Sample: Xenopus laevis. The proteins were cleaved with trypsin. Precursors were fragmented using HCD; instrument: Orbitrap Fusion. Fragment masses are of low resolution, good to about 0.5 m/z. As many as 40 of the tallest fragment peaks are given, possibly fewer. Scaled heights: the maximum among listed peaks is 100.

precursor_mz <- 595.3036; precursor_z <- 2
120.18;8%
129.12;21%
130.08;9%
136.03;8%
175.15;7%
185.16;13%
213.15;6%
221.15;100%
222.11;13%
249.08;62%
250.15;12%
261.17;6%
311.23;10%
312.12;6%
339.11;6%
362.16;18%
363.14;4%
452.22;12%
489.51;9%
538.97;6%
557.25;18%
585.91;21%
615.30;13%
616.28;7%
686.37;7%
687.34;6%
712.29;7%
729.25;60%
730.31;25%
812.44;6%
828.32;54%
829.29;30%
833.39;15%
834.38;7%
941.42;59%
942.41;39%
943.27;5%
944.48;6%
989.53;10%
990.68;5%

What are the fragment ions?
221.15 → a2+
249.08 → b2+
729.25 → y5+
941.42 → y7+
828.32 → y6+
942.41 → y7+ M+1
829.29 → y6+ M+1
730.31 → y5+ M+1
557.25 → b5-H2O+
362.16 → b3+
615.30 → y4+
452.22 → y3+
136.03 → immonium Y
120.18 → immonium F
175.15 → y1+
712.29 → y5-NH3+
616.28 → y4+ M+1
363.14 → b3+ M+1

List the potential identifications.
TFLVNYYNR
ID confidence: secure, 99%
Other contenders: none in contention

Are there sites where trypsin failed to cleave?
None.

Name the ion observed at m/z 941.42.
At m/z 941.42 the ion is y7+, which denotes the last 7 residues (LVNYYNR), charge 1+.

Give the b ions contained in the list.
b2 and b3.